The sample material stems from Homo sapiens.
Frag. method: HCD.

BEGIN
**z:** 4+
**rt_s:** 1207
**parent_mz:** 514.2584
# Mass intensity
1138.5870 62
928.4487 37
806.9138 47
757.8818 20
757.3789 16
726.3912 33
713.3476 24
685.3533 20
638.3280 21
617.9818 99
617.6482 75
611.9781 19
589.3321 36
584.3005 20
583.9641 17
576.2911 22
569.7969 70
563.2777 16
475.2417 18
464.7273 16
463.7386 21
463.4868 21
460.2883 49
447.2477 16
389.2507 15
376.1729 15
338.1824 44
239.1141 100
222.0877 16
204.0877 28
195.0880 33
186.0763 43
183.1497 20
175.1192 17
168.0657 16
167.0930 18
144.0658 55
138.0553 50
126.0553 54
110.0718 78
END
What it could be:
1. [+43.0058]-KTHMTHHPISDHEATLR [very strong]
Formula: C86H136N30O27S; Calculated monoisotopic mass: 2052.9912 Da; Matched intensity: 35%; Measured neutral mass: 2053.004 Da; Order not shown by the fragments: K1-M4, T5-H6, P8-I9, S10-D11, T15-L16
What each peak is: {"110.0718": "imm(H)", "175.1192": "y1", "376.1729": "THH internal", "389.2507": "y3", "460.2883": "y4", "464.7273": "y8(2+)", "569.7969": "y10(2+)", "589.3321": "y5", "638.3280": "y11(2+)", "726.3912": "y6", "757.3789": "y13(2+)", "757.8818": "y13(2+) isotope", "928.4487": "y8", "1138.5870": "y10"}